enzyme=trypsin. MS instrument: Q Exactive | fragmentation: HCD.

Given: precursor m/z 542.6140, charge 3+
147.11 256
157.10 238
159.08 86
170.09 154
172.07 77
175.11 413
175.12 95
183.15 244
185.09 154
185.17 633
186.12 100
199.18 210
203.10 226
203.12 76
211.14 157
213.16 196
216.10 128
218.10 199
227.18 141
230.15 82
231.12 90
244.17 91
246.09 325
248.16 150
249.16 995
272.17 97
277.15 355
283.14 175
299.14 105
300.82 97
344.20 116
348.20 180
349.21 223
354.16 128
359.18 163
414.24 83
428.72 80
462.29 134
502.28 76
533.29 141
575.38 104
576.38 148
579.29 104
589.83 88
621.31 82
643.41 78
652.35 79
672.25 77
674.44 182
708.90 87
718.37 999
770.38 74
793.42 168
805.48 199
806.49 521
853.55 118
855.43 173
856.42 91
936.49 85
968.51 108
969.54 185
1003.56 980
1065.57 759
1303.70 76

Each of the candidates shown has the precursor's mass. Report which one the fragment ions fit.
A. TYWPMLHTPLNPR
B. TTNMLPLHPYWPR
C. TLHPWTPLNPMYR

Result: B, TTNMLPLHPYWPR.

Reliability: 0.99
Fragment matches:
175.12: y1
272.17: y2
621.31: y4
718.37: y5
855.43: y6
968.51: y7
1065.57: y8
533.29: y8²⁺
589.83: y9²⁺
203.10: b2
185.09: b2-H2O
299.14: b3-H2O
175.11: a2
348.20: int PLH
359.18: int NML
Another precursor seems to contribute: LYMVLITTK, charge 2, m/z 541.32; its peaks: y1 147.11, y2 248.16, b2 277.15, y3 349.21, y4 462.29, y5 575.38, y6 674.44, y7 805.48